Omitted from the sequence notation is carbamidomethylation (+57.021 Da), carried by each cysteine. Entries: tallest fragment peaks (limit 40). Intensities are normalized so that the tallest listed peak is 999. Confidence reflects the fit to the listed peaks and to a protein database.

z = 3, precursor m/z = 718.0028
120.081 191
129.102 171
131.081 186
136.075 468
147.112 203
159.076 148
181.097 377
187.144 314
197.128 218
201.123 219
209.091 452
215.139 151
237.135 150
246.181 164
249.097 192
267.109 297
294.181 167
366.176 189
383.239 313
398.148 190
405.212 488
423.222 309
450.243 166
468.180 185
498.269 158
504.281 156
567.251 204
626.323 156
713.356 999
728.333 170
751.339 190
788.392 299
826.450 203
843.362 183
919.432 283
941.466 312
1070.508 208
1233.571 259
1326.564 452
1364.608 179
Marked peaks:
y1-H2O 129.102
Y immonium 136.075
y1 147.112
a2 181.097
int. LT-CO 187.144
int. LT-H2O 197.128
int. TV 201.123
b2 209.091
int. LT 215.139
int. HV 237.135
y2 246.181
int. EH-H2O 249.097
int. EH 267.109
a3 294.181
int. VEH 366.176
y3 383.239
int. EHM 398.148
b4-H2O 405.212
b4 423.222
int. SQDH 468.180
y4 498.269
b5-H2O 504.281
y5 626.323
y6 713.356
y12(2+) 751.339
b7 788.392
b8 919.432
y8 941.466
y9 1070.508
y10 1233.571
b11 1326.564
y11 1364.608
First choice: [Gln->pyro-Glu]-QPLTVEHMYEDISQDHVK (99%)
Modified residues: cyclisation to pyroglutamate on the N-terminus
Molecular formula: C94H142N24O32S
Calculated mass: 2150.9943 Da
Mass error: -3.6 ppm
Share of listed intensity explained: 86%
Source protein: Ubiquitin-like-conjugating enzyme ATG3 (Atg3, Q9CPX6)
Residues the ladder does not order: Q1-P2, L3-T4, V5-E6

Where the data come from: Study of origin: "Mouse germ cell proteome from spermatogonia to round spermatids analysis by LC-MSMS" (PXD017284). The sample analysed here came from Mus musculus. Recorded for this sample: material: male germ cells; time: round spermatids; fraction: fraction 1. Enzymatic digestion was performed using trypsin. Recorded with HCD fragmentation (instrument: Q Exactive HF).